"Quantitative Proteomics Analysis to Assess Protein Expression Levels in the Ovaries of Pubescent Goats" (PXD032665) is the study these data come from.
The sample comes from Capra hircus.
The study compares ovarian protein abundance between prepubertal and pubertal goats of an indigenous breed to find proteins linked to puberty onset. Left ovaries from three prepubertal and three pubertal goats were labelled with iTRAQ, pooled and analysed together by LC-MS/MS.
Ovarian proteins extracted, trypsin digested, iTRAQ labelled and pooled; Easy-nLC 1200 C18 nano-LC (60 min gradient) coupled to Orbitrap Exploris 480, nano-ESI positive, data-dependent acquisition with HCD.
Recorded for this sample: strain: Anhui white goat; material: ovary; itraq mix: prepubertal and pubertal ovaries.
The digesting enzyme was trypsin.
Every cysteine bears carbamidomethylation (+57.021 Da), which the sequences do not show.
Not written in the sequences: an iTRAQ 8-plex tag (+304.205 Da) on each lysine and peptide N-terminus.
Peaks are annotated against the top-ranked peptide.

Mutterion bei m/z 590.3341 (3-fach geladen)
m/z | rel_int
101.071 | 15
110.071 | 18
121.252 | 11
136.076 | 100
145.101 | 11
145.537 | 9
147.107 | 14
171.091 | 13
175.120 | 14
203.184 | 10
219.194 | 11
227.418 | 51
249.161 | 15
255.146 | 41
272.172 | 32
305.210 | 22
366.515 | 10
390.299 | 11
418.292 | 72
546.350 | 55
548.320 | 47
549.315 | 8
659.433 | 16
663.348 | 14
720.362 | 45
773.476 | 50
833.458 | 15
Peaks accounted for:
| m/z | ion |
|---|---|
| 101.071 | immonium Q |
| 136.076 | immonium Y |
| 175.120 | y1 |
| 255.146 | y2-17 |
| 272.172 | y2 |
| 305.210 | cleaved tag |
| 390.299 | a1 |
| 418.292 | b1 |
| 546.350 | b2 |
| 548.320 | y4 |
| 659.433 | b3 |
| 663.348 | y5 |
| 720.362 | y6 |
| 773.476 | b4 |
| 833.458 | y7 |
ID: LQLNYLGN[Deamidated]YIPR 99%
Modified residues: deamidation on N8
Mass error: -1.2 ppm
Protein: Procollagen-lysine,2-oxoglutarate 5-dioxygenase 1 (PLOD1, A0A8C2XYH0)
Protein positions: 247-258
Taxon: Capra hircus
Observed mass: 1767.980 Da
Residues the ladder does not order: Y9-I10